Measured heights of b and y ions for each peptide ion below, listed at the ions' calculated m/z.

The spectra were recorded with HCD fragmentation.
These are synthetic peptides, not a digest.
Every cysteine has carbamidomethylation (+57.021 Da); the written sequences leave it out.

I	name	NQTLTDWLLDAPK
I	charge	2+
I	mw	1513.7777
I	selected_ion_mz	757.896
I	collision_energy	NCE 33
mz 147.1128 abund 40 = y1+;
mz 243.1088 abund 100 = b2+;
mz 244.1656 abund 77 = y2+;
mz 315.2027 abund 42 = y3+;
mz 344.1565 abund 23 = b3+;
mz 430.2296 abund 39 = y4+;
mz 457.2405 abund 23 = b4+;
mz 543.3137 abund 37 = y5+;
mz 558.2882 abund 6 = b5+;
mz 656.3978 abund 27 = y6+;
mz 842.4771 abund 32 = y7+;
mz 859.3945 abund 7 = b7+;
mz 957.5040 abund 37 = y8+;
mz 972.4785 abund 19 = b8+;
mz 1058.5516 abund 89 = y9+;
mz 1171.6357 abund 51 = y10+;
mz 1272.6835 abund 61 = y11+

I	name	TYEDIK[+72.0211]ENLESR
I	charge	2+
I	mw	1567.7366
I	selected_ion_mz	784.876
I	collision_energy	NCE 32
mz 175.1190 abund 100 = y1+;
mz 262.1510 abund 63 = y2+;
mz 265.1183 abund 97 = b2+;
mz 391.1936 abund 32 = y3+;
mz 476.2189 abund 13 = b7++;
mz 504.2776 abund 9 = y4+;
mz 509.1878 abund 36 = b4+;
mz 618.3206 abund 31 = y5+;
mz 654.3037 abund 6 = b10++;
mz 734.3517 abund 5 = y11++;
mz 747.3632 abund 79 = y6+;
mz 947.4792 abund 71 = y7+;
mz 1060.5634 abund 39 = y8+;
mz 1175.5902 abund 54 = y9+;
mz 1178.5576 abund 2 = b9+;
mz 1304.6328 abund 35 = y10+

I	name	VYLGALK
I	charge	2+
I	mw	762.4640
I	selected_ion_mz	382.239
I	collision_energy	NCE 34
mz 147.1128 abund 98 = y1+;
mz 260.1969 abund 100 = y2+;
mz 263.1390 abund 15 = b2+;
mz 331.2340 abund 16 = y3+;
mz 388.2554 abund 56 = y4+;
mz 501.3395 abund 60 = y5+;
mz 617.3657 abund 5 = b6+;
mz 664.4028 abund 36 = y6+

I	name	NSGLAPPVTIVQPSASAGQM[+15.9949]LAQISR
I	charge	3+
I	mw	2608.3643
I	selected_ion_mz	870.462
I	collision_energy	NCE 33
mz 175.1190 abund 81 = y1+;
mz 202.0822 abund 73 = b2+;
mz 259.1037 abund 71 = b3+;
mz 262.1510 abund 44 = y2+;
mz 372.1878 abund 61 = b4+;
mz 375.2350 abund 30 = y3+;
mz 443.2249 abund 42 = b5+;
mz 503.2936 abund 37 = y4+;
mz 540.2776 abund 8 = b6+;
mz 574.3307 abund 41 = y5+;
mz 687.4148 abund 25 = y6+;
mz 716.8643 abund 31 = y14++;
mz 834.4502 abund 21 = y7+;
mz 837.4465 abund 31 = b9+;
mz 950.5306 abund 17 = b10+;
mz 962.5088 abund 16 = y8+;
mz 1019.5302 abund 99 = y9+;
mz 1049.5990 abund 11 = b11+;
mz 1084.0806 abund 35 = y21++;
mz 1090.5674 abund 21 = y10+;
mz 1177.5994 abund 30 = y11+;
mz 1248.6365 abund 12 = y12+;
mz 1335.6686 abund 15 = y13+;
mz 1432.7213 abund 100 = y14+;
mz 1560.7799 abund 19 = y15+;
mz 1659.8483 abund 10 = y16+

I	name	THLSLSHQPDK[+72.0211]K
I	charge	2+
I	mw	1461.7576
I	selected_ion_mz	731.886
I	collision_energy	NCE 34
mz 239.1139 abund 100 = b2+;
mz 347.2289 abund 40 = y2+;
mz 352.1979 abund 36 = b3+;
mz 559.3086 abund 59 = y4+;
mz 681.3622 abund 9 = y11++;
mz 824.4261 abund 9 = y6+;
mz 904.4636 abund 13 = b8+;
mz 911.4581 abund 19 = y7+;
mz 1111.5742 abund 41 = y9+;
mz 1116.5432 abund 19 = b10+;
mz 1224.6583 abund 55 = y10+

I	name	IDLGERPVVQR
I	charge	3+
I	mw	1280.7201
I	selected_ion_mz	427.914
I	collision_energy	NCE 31
mz 175.1190 abund 17 = y1+;
mz 229.1183 abund 21 = b2+;
mz 299.6872 abund 1 = y5++;
mz 303.1775 abund 5 = y2+;
mz 342.2024 abund 1 = b3+;
mz 377.7378 abund 5 = y6++;
mz 402.2459 abund 1 = y3+;
mz 440.7480 abund 1 = b8++;
mz 470.7698 abund 41 = y8++;
mz 501.3144 abund 1 = y4+;
mz 527.3118 abund 92 = y9++;
mz 554.3115 abund 1 = b10++;
mz 584.8253 abund 100 = y10++;
mz 598.3671 abund 9 = y5+

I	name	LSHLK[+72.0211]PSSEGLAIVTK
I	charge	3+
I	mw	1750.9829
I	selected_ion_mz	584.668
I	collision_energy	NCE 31
mz 147.1128 abund 62 = y1+;
mz 201.1234 abund 100 = b2+;
mz 230.6601 abund 4 = y4++;
mz 248.1605 abund 42 = y2+;
mz 326.1949 abund 20 = b5++;
mz 338.1823 abund 46 = b3+;
mz 347.2289 abund 39 = y3+;
mz 374.7213 abund 20 = b6++;
mz 418.2372 abund 19 = b7++;
mz 451.2664 abund 33 = b4+;
mz 459.2687 abund 1 = y9++;
mz 460.3130 abund 31 = y4+;
mz 461.7533 abund 4 = b8++;
mz 526.2745 abund 8 = b9++;
mz 531.3501 abund 68 = y5+;
mz 551.3112 abund 17 = y11++;
mz 554.7853 abund 11 = b10++;
mz 611.3273 abund 10 = b11++;
mz 644.4341 abund 19 = y6+;
mz 646.8459 abund 4 = b12++;
mz 651.3692 abund 87 = y12++;
mz 651.3824 abund 87 = b5+;
mz 701.4556 abund 72 = y7+;
mz 703.3879 abund 4 = b13++;
mz 748.4352 abund 2 = b6+;
mz 803.4460 abund 1 = b15++;
mz 830.4982 abund 24 = y8+;
mz 835.4672 abund 4 = b7+;
mz 917.5302 abund 26 = y9+;
mz 922.4993 abund 18 = b8+;
mz 1004.5623 abund 8 = y10+;
mz 1051.5419 abund 9 = b9+;
mz 1101.6150 abund 2 = y11+;
mz 1108.5634 abund 26 = b10+

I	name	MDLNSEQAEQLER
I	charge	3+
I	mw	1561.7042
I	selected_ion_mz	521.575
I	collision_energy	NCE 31
mz 175.1190 abund 100 = y1+;
mz 209.1264 abund 3 = y3++;
mz 247.0747 abund 16 = b2+;
mz 304.1616 abund 33 = y2+;
mz 360.1588 abund 9 = b3+;
mz 417.2456 abund 38 = y3+;
mz 474.2017 abund 21 = b4+;
mz 545.3042 abund 64 = y4+;
mz 561.2337 abund 8 = b5+;
mz 674.3468 abund 65 = y5+;
mz 745.3839 abund 50 = y6+;
mz 818.3349 abund 8 = b7+;
mz 873.4424 abund 13 = y7+;
mz 889.3720 abund 6 = b8+;
mz 1089.5171 abund 3 = y9+

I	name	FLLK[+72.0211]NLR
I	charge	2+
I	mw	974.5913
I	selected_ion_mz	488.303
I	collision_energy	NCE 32
mz 175.1190 abund 15 = y1+;
mz 261.1598 abund 49 = b2+;
mz 288.2030 abund 4 = y2+;
mz 374.2438 abund 11 = b3+;
mz 402.2459 abund 4 = y3+;
mz 602.3621 abund 58 = y4+;
mz 688.4028 abund 7 = b5+;
mz 715.4461 abund 100 = y5+;
mz 828.5302 abund 9 = y6+

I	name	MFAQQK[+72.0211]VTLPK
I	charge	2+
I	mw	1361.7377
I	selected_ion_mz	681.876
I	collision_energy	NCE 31
mz 147.1128 abund 23 = y1+;
mz 244.1656 abund 100 = y2+;
mz 279.1162 abund 43 = b2+;
mz 350.1533 abund 13 = b3+;
mz 357.2496 abund 15 = y3+;
mz 443.2738 abund 1 = y7++;
mz 458.2973 abund 22 = y4+;
mz 478.2119 abund 3 = b4+;
mz 542.8217 abund 1 = y9++;
mz 557.3657 abund 13 = y5+;
mz 606.2704 abund 8 = b5+;
mz 757.4818 abund 14 = y6+;
mz 885.5404 abund 25 = y7+;
mz 905.4550 abund 1 = b7+;
mz 1013.5990 abund 15 = y8+;
mz 1084.6361 abund 23 = y9+;
mz 1231.7045 abund 2 = y10+

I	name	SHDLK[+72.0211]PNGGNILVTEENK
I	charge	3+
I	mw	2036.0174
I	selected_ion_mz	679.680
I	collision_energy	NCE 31
mz 131.0815 abund 10 = y2++;
mz 147.1128 abund 51 = y1+;
mz 225.0982 abund 25 = b2+;
mz 260.1241 abund 2 = y4++;
mz 261.1557 abund 37 = y2+;
mz 327.1663 abund 27 = b5++;
mz 340.1252 abund 21 = b3+;
mz 390.1983 abund 11 = y3+;
mz 432.7141 abund 4 = b7++;
mz 453.2092 abund 20 = b4+;
mz 461.2249 abund 3 = b8++;
mz 489.7356 abund 2 = b9++;
mz 519.2409 abund 21 = y4+;
mz 546.7571 abund 18 = b10++;
mz 603.2991 abund 53 = b11++;
mz 620.2886 abund 58 = y5+;
mz 653.3253 abund 100 = b5+;
mz 692.8570 abund 4 = y13++;
mz 719.3570 abund 42 = y6+;
mz 832.4411 abund 73 = y7+;
mz 849.4570 abund 2 = y15++;
mz 945.5251 abund 12 = y8+;
mz 975.5000 abund 13 = y17++;
mz 1059.5681 abund 1 = y9+;
mz 1092.5068 abund 24 = b10+;
mz 1173.6110 abund 5 = y11+;
mz 1205.5909 abund 9 = b11+;
mz 1318.6750 abund 1 = b12+

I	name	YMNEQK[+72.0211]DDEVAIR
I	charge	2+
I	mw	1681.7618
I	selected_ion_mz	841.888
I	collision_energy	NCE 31
mz 175.1190 abund 100 = y1+;
mz 288.2030 abund 23 = y2+;
mz 295.1111 abund 52 = b2+;
mz 359.2401 abund 59 = y3+;
mz 409.1540 abund 7 = b3+;
mz 458.3085 abund 23 = y4+;
mz 509.2642 abund 8 = y8++;
mz 538.1966 abund 16 = b4+;
mz 587.3511 abund 27 = y5+;
mz 637.8148 abund 3 = y10++;
mz 666.2552 abund 11 = b5+;
mz 698.2903 abund 1 = b11++;
mz 702.3781 abund 32 = y6+;
mz 754.8323 abund 7 = b12++;
mz 817.4050 abund 76 = y7+;
mz 1017.5211 abund 90 = y8+;
mz 1096.4252 abund 5 = b8+;
mz 1145.5797 abund 34 = y9+;
mz 1274.6223 abund 23 = y10+;
mz 1388.6652 abund 37 = y11+;
mz 1519.7057 abund 2 = y12+